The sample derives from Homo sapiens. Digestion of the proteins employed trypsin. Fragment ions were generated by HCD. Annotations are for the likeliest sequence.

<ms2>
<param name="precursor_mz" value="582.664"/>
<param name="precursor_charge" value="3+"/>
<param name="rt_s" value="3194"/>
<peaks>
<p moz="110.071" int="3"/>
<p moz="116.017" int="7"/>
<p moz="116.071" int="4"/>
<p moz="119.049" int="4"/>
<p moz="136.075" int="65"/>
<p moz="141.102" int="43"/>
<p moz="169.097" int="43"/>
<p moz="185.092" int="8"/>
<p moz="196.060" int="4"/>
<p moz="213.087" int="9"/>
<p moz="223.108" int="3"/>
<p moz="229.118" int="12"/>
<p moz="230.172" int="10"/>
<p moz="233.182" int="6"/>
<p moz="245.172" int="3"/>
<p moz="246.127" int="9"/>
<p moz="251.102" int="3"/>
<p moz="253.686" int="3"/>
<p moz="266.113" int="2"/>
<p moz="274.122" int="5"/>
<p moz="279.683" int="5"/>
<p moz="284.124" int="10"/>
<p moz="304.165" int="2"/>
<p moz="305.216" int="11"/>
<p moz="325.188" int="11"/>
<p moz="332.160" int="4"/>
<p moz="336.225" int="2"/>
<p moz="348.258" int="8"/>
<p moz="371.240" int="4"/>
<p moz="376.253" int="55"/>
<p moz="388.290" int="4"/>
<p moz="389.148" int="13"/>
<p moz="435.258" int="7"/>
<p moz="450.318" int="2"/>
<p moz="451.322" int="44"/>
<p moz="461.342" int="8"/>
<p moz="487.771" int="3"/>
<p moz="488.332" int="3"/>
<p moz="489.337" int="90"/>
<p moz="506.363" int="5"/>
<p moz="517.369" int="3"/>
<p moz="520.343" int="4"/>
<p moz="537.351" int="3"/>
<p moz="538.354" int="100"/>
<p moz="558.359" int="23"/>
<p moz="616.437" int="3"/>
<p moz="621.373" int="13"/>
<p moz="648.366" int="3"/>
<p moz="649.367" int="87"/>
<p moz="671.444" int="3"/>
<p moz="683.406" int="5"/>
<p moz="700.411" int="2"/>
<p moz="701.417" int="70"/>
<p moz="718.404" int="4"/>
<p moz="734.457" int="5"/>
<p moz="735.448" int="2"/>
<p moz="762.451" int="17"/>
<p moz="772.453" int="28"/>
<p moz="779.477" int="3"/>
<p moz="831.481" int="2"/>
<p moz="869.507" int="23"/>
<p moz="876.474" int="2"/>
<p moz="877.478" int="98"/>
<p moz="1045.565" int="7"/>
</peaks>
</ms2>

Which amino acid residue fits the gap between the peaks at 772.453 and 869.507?
The observed gap, 97.054, agrees with the residue mass of proline (P), 97.053.

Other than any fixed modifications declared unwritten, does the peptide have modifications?
Yes, the peptide is modified: a TMTpro tag on the N-terminus, carbamidomethylation on C3 and a TMTpro tag on K10.

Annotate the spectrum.
451.32 y(1), 538.35 y(2), 701.42 y(3), 772.45 y(4), 869.51 y(5), 435.26 y(5)++, 376.25 b(1), 489.34 b(2), 649.37 b(3), 762.45 b(4), 877.48 b(5), 1045.57 b(7), 520.34 y(2)-H2O, 683.41 y(3)-H2O, 348.26 a(1), 461.34 a(2), 621.37 a(3), 734.46 a(4), 141.10 PA-CO internal, 169.10 PA internal, 185.09 DP-CO internal, 213.09 DP internal, 223.11 YS-CO internal, 229.12 ID internal, 246.13 IC[Carbamidomethyl]-CO internal, 251.10 YS internal, 274.12 IC[Carbamidomethyl] internal, 284.12 DPA internal, 332.16 PAY internal, 389.15 C[Carbamidomethyl]ID internal, 136.08 immonium Y, 305.22 cleaved tag

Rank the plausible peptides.
[TMTpro]-AIC[Carbamidomethyl]IDPAYSK[TMTpro] (prob. 99%)

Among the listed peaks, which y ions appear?
y1, y2, y3, y4 and y5.